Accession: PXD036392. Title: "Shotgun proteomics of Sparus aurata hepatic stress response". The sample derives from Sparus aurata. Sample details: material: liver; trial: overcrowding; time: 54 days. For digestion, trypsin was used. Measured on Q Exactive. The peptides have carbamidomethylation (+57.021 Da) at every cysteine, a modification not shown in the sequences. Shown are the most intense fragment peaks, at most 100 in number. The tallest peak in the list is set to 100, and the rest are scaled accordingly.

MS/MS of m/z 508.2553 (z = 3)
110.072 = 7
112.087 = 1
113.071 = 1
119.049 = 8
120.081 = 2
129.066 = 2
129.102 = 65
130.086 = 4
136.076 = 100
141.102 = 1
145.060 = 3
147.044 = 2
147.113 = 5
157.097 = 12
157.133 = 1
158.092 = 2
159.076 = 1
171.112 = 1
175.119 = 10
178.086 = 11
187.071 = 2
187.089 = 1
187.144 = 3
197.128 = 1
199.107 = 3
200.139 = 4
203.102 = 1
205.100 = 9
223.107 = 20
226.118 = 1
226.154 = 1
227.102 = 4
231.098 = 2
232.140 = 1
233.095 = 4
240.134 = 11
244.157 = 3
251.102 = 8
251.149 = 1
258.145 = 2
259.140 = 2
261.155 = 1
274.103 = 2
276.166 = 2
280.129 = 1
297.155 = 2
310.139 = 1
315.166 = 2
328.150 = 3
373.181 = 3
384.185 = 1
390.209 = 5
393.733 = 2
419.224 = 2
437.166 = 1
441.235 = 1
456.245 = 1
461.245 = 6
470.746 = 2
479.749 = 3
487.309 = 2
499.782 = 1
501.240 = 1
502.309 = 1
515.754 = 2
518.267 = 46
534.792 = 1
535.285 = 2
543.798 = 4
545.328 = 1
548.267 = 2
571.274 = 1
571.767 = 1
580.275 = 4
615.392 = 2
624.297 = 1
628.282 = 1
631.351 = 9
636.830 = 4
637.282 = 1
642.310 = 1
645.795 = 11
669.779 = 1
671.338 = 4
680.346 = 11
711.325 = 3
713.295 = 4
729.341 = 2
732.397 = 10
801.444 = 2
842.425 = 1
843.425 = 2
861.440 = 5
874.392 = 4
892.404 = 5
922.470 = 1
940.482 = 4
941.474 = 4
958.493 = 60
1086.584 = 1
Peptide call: YSGEKPETLGANTR (99%)
Formula: C64H103N19O24; Mass error: +1.1 ppm; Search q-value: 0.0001; Precursor neutral mass: 1521.744 Da
Explained peaks: [(112.087, "R-NH3 immonium"), (129.066, "internal GA"), (136.076, "Y immonium"), (145.060, "internal SG"), (158.092, "y1-NH3"), (159.076, "internal GE-CO"), (171.112, "internal LG"), (175.119, "y1"), (187.071, "internal GE"), (199.107, "internal PE-CO"), (203.102, "internal ET-CO"), (223.107, "a2"), (226.154, "internal KP"), (227.102, "internal PE"), (231.098, "internal ET"), (233.095, "b2-H2O"), (240.134, "internal EK-H2O"), (251.102, "b2"), (258.145, "internal EK"), (259.140, "y2-NH3"), (274.103, "internal SGE"), (276.166, "y2"), (280.129, "a3"), (297.155, "internal GEK-H2O"), (310.139, "internal PET-H2O"), (315.166, "internal GEK"), (328.150, "internal PET"), (373.181, "y3-NH3"), (390.209, "y3"), (437.166, "b4"), (441.235, "internal PETL"), (456.245, "internal KPET"), (461.245, "y4"), (470.746, "y9-H2O++"), (479.749, "y9++"), (501.240, "y5-NH3"), (518.267, "y5"), (534.792, "y10-H2O++"), (535.285, "y10-NH3++"), (543.798, "y10++"), (624.297, "b12++"), (631.351, "y6"), (636.830, "y12++"), (671.338, "y13-H2O++"), (680.346, "y13++"), (732.397, "y7"), (843.425, "y8-H2O"), (861.440, "y8"), (874.392, "b8-H2O"), (892.404, "b8"), (940.482, "y9-H2O"), (941.474, "y9-NH3"), (958.493, "y9"), (1086.584, "y10")]